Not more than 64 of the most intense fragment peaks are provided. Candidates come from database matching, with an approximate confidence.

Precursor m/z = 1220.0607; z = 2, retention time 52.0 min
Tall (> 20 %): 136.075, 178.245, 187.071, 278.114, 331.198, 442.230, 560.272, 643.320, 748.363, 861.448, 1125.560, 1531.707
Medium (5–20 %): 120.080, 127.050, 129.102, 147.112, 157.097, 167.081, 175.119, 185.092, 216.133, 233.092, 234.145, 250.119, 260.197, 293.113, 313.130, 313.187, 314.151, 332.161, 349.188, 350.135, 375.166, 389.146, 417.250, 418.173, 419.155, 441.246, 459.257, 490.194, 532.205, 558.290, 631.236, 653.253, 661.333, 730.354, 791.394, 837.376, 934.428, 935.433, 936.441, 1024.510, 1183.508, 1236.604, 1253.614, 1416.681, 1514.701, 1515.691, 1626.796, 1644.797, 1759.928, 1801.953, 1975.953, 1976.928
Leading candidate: GEYNPSFLDYQTYLSW(+15.99)QPSK, probability 0.90
Modified residues: oxidation on W16; Formula: C113H155N25O36; Error: +0.1 ppm; Bonds covered: 16 of 19; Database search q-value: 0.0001; Stretches of unproven order: G1-E2, P5-F7
Fragment assignments: y1 at 147.112 | y2 at 234.145 | y3 at 331.198 | y4 at 459.257 | y5 at 661.333 | y6 at 748.363 | y7 at 861.448 | y8 at 1024.510 | y9 at 1125.560 | y10 at 1253.614 | y11 at 1416.681 | y12 at 1531.707 | y13 at 1644.797 | y16 at 1975.953 | b2 at 187.071 | b3 at 350.135 | y1-H2O at 129.102 | y2-H2O at 216.133 | y3-H2O at 313.187 | y4-H2O at 441.246 | y4-NH3 at 442.230 | y5-H2O at 643.320 | y6-H2O at 730.354 | y13-H2O at 1626.796 | b6-NH3 at 631.236 | int PS-CO at 157.097 | int PS-H2O at 167.081 | int PS at 185.092 | int YN-CO at 250.119 | int YN at 278.114 | int EY at 293.113 | int PSF-H2O at 314.151 | int PSF at 332.161 | int YNP at 375.166 | int SW(+15.99)Q at 418.173 | int PSFLD at 560.272 | imm F at 120.080 | imm Y at 136.075

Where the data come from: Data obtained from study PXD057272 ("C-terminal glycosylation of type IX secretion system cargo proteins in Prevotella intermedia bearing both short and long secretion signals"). Taxon: Prevotella intermedia ATCC 25611 = DSM 20706. Recorded for this sample: strain: ATCC 25611; medium: brain-heart infusion and tryptic soy broth with hemin, vitamin K and cysteine; time: 24 h growth. Proteins were cut into peptides with trypsin. Acquired on Orbitrap Fusion Lumos.